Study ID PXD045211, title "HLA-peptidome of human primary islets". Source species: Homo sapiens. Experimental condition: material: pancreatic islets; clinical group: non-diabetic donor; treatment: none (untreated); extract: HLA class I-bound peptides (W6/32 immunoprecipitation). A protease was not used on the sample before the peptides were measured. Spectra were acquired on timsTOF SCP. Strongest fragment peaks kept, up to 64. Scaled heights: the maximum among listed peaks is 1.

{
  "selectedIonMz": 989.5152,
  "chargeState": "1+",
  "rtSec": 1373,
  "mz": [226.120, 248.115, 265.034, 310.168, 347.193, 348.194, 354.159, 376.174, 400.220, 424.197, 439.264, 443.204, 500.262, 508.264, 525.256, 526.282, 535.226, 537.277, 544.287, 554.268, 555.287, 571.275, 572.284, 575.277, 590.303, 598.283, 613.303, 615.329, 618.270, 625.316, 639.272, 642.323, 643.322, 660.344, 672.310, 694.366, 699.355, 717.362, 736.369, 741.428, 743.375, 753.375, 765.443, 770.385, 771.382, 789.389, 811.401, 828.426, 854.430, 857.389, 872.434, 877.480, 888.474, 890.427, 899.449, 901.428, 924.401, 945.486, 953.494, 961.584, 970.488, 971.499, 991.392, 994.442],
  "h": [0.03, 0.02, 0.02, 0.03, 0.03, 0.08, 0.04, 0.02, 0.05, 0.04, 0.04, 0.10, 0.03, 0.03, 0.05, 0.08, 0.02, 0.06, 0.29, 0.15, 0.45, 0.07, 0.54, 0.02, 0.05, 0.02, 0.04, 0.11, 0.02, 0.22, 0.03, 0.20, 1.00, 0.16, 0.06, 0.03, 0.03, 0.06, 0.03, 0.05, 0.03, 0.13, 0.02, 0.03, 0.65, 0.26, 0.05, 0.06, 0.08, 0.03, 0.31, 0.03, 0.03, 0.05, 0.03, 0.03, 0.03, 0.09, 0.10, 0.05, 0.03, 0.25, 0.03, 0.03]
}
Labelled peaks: y3 = 347.193, y5 = 555.287, y6 = 642.323, y7 = 789.389, y8 = 888.474, b3 = 348.194, b5 = 572.284, b6 = 643.322, b7 = 771.382, b8 = 872.434, y4-H2O = 400.220, y5-H2O = 537.277, b5-H2O = 554.268, b6-H2O = 625.316, b7-H2O = 753.375, b8-H2O = 854.430, a5 = 544.287, a6 = 615.329, precursor-H2O = 971.499, int SHAQ = 424.197, int FSHA = 443.204
Proposed sequence: TVFSHAQTV (99%)
Mods: none
Chemical formula: C44H68N12O14
Theoretical neutral mass: 988.4978 Da
Explained intensity: 74%
Bonds covered: 8 of 8
Residues the ladder does not order: none